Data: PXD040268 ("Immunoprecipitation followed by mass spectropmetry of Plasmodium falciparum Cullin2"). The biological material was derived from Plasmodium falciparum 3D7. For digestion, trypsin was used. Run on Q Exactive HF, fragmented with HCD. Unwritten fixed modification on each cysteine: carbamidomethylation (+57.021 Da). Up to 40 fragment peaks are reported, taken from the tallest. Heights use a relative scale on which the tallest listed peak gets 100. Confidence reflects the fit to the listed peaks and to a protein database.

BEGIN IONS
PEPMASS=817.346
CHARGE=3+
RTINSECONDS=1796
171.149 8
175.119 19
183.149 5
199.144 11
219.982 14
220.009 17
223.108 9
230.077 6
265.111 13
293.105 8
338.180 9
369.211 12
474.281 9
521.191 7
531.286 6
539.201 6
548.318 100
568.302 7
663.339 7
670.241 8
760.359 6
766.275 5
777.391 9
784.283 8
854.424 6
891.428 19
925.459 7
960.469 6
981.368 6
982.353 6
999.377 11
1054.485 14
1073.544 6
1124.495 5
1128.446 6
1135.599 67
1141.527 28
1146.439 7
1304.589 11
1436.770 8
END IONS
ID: [Acetyl]-MHNNMNTNFYSYNNDPIYR, 0.90
Calculated mass: 2449.0216 Da
Matched intensity: 61%
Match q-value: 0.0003
Protein match: Ubiquitin-like protein, putative (PF3D7_0922100, Q8I2T2)
Protein positions: 953-971
Organism: Plasmodium falciparum
Measured neutral mass: 2449.016 Da
Order not fixed by the main ion series: M1-N4, T7-N8, P16-I17
Fragment matches: y1 175.119 | y2 338.180 | y4 548.318 | y5 663.339 | y6 777.391 | y7 891.428 | y8 1054.485 | y9 1141.527 | y10 1304.589 | b4 539.201 | b5 670.241 | b6 784.283 | b8 999.377 | b9 1146.439 | y4-NH3 531.286 | y6-NH3 760.359 | y9-NH3 1124.495 | b2-H2O 293.105 | b4-H2O 521.191 | b6-H2O 766.275 | b8-H2O 981.368 | b8-NH3 982.353 | b9-H2O 1128.446 | int(ND) 230.077